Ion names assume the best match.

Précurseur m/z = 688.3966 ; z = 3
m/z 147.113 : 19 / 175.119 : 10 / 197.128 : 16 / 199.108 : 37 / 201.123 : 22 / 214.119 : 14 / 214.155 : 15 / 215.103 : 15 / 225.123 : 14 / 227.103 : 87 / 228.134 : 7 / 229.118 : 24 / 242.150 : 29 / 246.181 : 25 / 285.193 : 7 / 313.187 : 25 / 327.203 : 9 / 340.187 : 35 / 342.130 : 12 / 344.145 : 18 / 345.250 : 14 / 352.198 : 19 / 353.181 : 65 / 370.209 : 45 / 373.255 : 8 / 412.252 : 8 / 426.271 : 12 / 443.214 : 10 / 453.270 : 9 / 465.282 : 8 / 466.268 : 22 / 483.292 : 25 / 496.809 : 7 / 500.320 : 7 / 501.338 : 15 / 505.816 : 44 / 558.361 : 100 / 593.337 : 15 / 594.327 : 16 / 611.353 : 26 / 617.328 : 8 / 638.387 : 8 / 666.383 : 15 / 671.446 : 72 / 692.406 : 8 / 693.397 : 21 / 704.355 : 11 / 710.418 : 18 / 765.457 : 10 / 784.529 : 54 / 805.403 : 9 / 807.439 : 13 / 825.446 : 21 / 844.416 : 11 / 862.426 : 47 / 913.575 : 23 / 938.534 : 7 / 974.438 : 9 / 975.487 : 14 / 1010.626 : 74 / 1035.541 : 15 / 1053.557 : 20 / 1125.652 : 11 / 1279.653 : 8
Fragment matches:
558.361 y6
227.103 int. PE
1010.626 y10
671.446 y7
353.181 b3-NH3
784.529 y8
370.209 b3
505.816 y10²⁺
199.108 int. PE-CO
340.187 int. PEL
242.150 b2
611.353 b5
313.187 int. GGVV
483.292 b4
246.181 y2
229.118 int. DL
913.575 y9
201.123 int. DL-CO
466.268 b4-NH3
825.446 b7
693.397 b6-NH3
1053.557 b9
147.113 y1
352.198 b3-H2O
344.145 int. DLD
710.418 b6
594.327 b5-NH3
1035.541 b9-H2O
501.338 y5
215.103 int. VD
593.337 b5-H2O
214.155 a2
225.123 b2-NH3
214.119 int. GGV
345.250 y3
807.439 b7-H2O
342.130 int. DPE
1125.652 y11
443.214 int. VDLD
453.270 int. PELL
327.203 int. LGGV
465.282 b4-H2O
692.406 b6-H2O
1279.653 b11
496.809 y10-H2O²⁺
938.534 b8
228.134 int. QV
Hits: {"QIQLQVDLDPELLGGVVVK": "confident, 99%"}
Elemental formula: C93H159N23O29 | Monoisotopic mass: 2062.1674 Da | Explained intensity: 85% | Bonds covered: 16 of 18 | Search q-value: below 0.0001 | Source protein: ATP synthase subunit delta (atpH, Q0RDB1) | Taxon: Frankia alni

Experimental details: The sample material stems from Frankia alni ACN14a. Sample details: strain: ACN14a. Enzymatic digestion was performed using trypsin. Instrument | Q Exactive.